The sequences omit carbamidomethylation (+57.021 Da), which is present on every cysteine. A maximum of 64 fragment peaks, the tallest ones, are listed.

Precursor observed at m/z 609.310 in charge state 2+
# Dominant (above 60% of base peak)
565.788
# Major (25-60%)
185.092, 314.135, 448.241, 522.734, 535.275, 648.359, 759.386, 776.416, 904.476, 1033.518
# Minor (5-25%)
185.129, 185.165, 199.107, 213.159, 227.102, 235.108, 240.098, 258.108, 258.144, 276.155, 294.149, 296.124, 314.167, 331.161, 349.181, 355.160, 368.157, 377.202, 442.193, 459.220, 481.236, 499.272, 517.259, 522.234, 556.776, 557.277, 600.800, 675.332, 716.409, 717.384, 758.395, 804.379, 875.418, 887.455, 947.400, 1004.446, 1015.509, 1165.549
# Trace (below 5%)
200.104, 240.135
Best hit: SPEQQLSATQ[Deamidated]K [99%]
PTMs: deamidation on Q10 | Formula: C50H84N14O21 | Calculated monoisotopic mass: 1216.5935 Da | Intensity explained: 72% | Protein: Importin subunit alpha-5 (KPNA1, P52294) | Measured neutral mass: 1216.605 Da
Ions assigned:
| m/z | ion |
|---|---|
| 276.16 | y2 |
| 377.20 | y3 |
| 448.24 | y4 |
| 535.28 | y5 |
| 648.36 | y6 |
| 776.42 | y7 |
| 904.48 | y8 |
| 1033.52 | y9 |
| 517.26 | y9^2 |
| 565.79 | y10^2 |
| 185.09 | b2 |
| 314.14 | b3 |
| 442.19 | b4 |
| 258.14 | y2-H2O |
| 759.39 | y7-NH3 |
| 887.46 | y8-NH3 |
| 1015.51 | y9-H2O |
| 557.28 | y10-NH3^2 |
| 296.12 | b3-H2O |
| 199.11 | int(PE-CO) |
| 227.10 | int(PE) |
| 240.10 | int(EQ-H2O) |
| 258.11 | int(EQ) |
| 355.16 | int(PEQ) |

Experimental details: Sampled organism(s): Homo sapiens. Sample details: run type: fraction series; material: cell lysate tryptic digest; method: 2D SCX-RP UHPLC-MS/MS, long gradients; fraction: SCX 10 mM salt step. The proteins had been digested by trypsin. Fragmentation by HCD.